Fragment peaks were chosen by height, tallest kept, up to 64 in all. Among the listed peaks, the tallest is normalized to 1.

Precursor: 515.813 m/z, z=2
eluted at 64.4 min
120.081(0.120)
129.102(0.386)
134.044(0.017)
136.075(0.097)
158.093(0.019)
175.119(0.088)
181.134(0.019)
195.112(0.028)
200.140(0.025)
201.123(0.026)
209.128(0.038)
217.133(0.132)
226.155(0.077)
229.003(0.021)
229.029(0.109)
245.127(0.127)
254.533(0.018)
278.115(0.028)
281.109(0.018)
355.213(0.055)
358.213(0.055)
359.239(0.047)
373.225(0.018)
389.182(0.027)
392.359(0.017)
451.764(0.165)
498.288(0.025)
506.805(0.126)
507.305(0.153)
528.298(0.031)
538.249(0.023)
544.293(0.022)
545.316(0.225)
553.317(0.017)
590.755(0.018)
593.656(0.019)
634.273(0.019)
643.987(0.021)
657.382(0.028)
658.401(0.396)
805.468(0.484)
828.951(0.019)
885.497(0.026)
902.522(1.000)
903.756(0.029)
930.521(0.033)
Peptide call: KPFLWLAR 0.99
Modifications: none | Molecular formula: C52H79N13O9 | Theoretical neutral mass: 1029.6124 Da | Intensity explained: 75% | Bonds covered: 6 of 7 | Protein match: GTP-binding nuclear protein Ran (RAN, P62826) | Position in protein: 159-166 | Species: Homo sapiens | Order taken from the database: L6-A7
What each peak is:
* 120.08 = immonium F
* 158.09 = y1-NH3
* 175.12 = y1
* 209.13 = b2-NH3
* 217.13 = internal PF-CO
* 226.16 = b2
* 245.13 = internal PF
* 355.21 = b3-H2O
* 358.21 = internal PFL
* 359.24 = y3
* 373.23 = b3
* 451.76 = y7(2+)
* 506.81 = prec-H2O(2+)
* 507.31 = prec-H2O(2+) isotope
* 544.29 = internal PFLW
* 545.32 = y4
* 658.40 = y5
* 805.47 = y6
* 885.50 = y7-NH3
* 902.52 = y7

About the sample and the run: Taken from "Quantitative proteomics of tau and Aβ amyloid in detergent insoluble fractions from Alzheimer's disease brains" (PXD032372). Source species: Homo sapiens. Sample conditions: material: frontal cortex; clinical group: Alzheimer's disease. Protease: Lys-N. Instrument = Orbitrap Eclipse; fragmentation = HCD.